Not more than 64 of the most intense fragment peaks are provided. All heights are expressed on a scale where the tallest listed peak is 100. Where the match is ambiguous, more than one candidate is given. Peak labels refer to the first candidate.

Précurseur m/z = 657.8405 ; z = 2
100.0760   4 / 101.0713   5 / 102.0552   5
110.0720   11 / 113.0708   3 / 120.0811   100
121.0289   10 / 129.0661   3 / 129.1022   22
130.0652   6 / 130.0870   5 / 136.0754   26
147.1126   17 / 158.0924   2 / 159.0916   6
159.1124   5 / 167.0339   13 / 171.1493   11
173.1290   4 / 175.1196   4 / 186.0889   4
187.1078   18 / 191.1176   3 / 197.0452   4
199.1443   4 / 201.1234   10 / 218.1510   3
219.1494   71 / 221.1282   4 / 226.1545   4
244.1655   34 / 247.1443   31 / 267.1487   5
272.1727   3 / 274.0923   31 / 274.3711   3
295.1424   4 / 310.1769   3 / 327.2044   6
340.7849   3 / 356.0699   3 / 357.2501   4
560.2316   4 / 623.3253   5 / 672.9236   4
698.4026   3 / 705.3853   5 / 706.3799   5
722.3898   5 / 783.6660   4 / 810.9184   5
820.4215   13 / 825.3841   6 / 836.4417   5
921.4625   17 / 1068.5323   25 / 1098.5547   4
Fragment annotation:
| m/z | ion |
|---|---|
| 101.0713 | immonium Q |
| 120.0811 | immonium F |
| 129.1022 | y1-H2O |
| 130.0870 | y1-NH3 |
| 136.0754 | immonium Y |
| 147.1126 | y1 |
| 158.0924 | internal GQ-CO |
| 186.0889 | internal GQ |
| 219.1494 | a2 |
| 226.1545 | y2-H2O |
| 244.1655 | y2 |
| 247.1443 | b2 |
| 267.1487 | internal FF-CO |
| 295.1424 | internal FF |
| 357.2501 | y3 |
| 705.3853 | y6 |
| 820.4215 | y7 |
| 921.4625 | y8 |
| 1068.5323 | y9 |
Interpretation: VFFTDYGQIPK (99%)
Mods: none; Chemical formula: C64H91N13O17; Theoretical neutral mass: 1313.6656 Da; Error: +0.7 ppm; Matched intensity: 63%; Bonds covered: 7 of 10; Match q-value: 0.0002; Precursor neutral mass: 1313.666 Da

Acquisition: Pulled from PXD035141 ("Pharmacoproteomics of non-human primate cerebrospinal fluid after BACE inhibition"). The sample under study is from Macaca mulatta. The digest was prepared with trypsin. MS2 spectra: HCD, acquired on Q Exactive.